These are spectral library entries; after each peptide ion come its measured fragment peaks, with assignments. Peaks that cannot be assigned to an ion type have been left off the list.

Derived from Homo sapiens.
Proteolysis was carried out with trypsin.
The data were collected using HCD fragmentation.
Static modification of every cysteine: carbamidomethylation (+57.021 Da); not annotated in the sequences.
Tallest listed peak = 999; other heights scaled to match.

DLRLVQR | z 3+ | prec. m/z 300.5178
112.087	67	R-NH3 immonium
157.108	46	y1-H2O
175.118	216	y1
193.113	54	b3 2+
201.123	442	a2
270.191	72	int(LR)
286.150	352	y2-NH3
303.176	999	y2
327.705	162	y5-NH3 2+
336.218	851	y5 2+
367.207	66	b3-H2O
369.260	52	int(RLV)
385.218	441	b3
392.760	383	y6 2+
402.244	228	y3
470.307	122	a4
498.302	271	b4
515.328	164	y4
ID confidence: almost certain